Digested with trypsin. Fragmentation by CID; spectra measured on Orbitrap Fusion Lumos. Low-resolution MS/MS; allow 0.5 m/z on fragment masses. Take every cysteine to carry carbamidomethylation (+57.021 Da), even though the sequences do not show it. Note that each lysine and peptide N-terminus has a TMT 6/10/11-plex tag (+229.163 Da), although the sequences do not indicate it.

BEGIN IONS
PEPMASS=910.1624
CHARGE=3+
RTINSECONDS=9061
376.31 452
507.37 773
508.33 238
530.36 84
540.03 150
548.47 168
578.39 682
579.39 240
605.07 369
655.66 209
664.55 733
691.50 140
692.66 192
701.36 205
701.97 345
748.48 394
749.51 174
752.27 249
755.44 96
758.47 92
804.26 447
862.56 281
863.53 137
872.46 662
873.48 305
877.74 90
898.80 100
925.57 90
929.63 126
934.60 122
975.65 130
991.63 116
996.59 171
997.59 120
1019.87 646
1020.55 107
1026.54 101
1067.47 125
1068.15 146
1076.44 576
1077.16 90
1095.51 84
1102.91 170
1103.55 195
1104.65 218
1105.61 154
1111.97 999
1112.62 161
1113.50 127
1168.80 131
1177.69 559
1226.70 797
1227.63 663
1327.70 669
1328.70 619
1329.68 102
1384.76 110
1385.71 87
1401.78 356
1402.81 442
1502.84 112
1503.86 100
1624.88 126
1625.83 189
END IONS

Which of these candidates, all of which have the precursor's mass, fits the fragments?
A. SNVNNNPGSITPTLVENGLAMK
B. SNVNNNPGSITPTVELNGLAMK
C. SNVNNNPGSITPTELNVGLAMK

(B)

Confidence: almost certain, 99%
Peak annotations: 376.31 -> y1 | 507.37 -> y2 | 578.39 -> y3 | 691.50 -> y4 | 748.48 -> y5 | 862.56 -> y6 | 975.65 -> y7 | 1104.65 -> y8 | 1401.78 -> y11 | 701.36 -> y11^2+ | 1502.84 -> y12 | 752.27 -> y12^2+ | 530.36 -> b3 | 758.47 -> b5 | 872.46 -> b6 | 1026.54 -> b8 | 1226.70 -> b10 | 1327.70 -> b11 | 664.55 -> b11^2+ | 1624.88 -> b14 | 877.74 -> b15^2+ | 1019.87 -> b18^2+ | 1076.44 -> b19^2+ | 1111.97 -> b20^2+ | 1384.76 -> y11-NH3 | 692.66 -> y11-H2O^2+ | 1095.51 -> b9-H2O | 508.33 -> y2 M+1 | 579.39 -> y3 M+1 | 749.51 -> y5 M+1 | 863.53 -> y6 M+1 | 873.48 -> b6 M+1 | 1105.61 -> y8 M+1 | 1227.63 -> b10 M+1 | 1328.70 -> b11 M+1 | 1385.71 -> y11-NH3 M+1 | 1503.86 -> y12 M+1